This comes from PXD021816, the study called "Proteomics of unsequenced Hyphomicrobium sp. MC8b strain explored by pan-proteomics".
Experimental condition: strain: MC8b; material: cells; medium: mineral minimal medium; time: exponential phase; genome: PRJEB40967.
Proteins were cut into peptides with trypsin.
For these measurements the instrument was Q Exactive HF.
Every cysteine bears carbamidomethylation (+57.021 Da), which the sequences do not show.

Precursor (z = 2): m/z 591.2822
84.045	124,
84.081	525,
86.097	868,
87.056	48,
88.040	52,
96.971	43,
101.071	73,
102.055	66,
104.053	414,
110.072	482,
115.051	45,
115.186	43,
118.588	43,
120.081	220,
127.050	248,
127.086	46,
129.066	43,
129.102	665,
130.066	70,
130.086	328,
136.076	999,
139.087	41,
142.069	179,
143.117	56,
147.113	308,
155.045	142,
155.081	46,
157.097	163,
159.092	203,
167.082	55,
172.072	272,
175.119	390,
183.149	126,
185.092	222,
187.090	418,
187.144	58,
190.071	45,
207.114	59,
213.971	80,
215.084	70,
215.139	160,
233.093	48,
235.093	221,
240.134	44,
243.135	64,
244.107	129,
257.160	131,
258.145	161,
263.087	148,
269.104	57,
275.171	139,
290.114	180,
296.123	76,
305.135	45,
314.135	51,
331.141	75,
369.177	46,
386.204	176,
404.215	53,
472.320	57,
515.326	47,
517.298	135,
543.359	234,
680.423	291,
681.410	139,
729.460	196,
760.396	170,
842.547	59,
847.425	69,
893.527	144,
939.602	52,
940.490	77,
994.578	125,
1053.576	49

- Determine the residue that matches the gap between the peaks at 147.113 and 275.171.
  Gap of 128.058 observed, consistent with residue mass 128.059 for glutamine (Q).

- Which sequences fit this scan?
  GNYSGWLEQK [99%]

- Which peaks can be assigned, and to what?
  y_1 147.113
y_2 275.171
y_3 404.215
y_4 517.298
y_6 760.396
y_7 847.425
b_2 172.072
y_1-H2O 129.102
y_1-NH3 130.086
y_2-H2O 257.160
y_2-NH3 258.145
y_3-H2O 386.204
b_2-NH3 155.045
internal SGW 331.141
immonium E-H2O 84.045
immonium K-NH3 84.081
immonium L/I 86.097
immonium N 87.056
immonium Q 101.071
immonium E 102.055
immonium Y 136.076
immonium W 159.092

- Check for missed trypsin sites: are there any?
  Missed sites: 0.

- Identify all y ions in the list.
  y1, y2, y3, y4, y6 and y7.